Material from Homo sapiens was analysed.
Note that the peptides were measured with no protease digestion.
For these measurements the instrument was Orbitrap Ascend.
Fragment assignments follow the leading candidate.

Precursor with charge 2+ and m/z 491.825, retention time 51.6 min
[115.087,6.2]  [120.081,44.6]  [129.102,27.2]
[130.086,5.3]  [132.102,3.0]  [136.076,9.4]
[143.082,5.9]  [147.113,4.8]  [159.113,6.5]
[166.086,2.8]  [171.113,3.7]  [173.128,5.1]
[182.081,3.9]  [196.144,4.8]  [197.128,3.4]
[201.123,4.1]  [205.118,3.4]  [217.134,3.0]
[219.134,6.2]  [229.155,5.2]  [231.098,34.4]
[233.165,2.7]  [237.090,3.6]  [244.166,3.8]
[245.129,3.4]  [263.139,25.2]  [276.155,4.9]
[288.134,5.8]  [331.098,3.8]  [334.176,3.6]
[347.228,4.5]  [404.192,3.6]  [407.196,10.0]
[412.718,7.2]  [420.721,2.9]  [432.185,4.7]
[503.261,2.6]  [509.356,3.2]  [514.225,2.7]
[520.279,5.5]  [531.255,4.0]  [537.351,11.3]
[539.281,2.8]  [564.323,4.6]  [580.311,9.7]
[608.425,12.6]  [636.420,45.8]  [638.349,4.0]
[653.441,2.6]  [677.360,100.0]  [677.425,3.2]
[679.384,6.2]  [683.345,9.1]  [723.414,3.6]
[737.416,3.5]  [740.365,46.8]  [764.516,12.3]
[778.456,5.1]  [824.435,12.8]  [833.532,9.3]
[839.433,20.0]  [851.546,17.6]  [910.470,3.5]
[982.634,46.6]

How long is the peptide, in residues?
9 residues in total.

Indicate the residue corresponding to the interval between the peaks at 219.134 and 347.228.
The gap amounts to 128.094; the matching residue is lysine (K) at residue mass 128.095.

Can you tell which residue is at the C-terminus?
L/I (leucine or isoleucine).

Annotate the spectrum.
y(1)+ = 132.102; y(2)-H2O+ = 201.123; y(2)+ = 219.134; y(3)+ = 347.228; a(5)+ = 509.356; b(5)+ = 537.351; a(6)+ = 608.425; b(6)+ = 636.420; b(7)+ = 764.516; b(8)-H2O+ = 833.532; b(8)+ = 851.546

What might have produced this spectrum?
#1 RVAPLVKSL | 99%

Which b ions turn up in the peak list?
b5, b6, b7 and b8.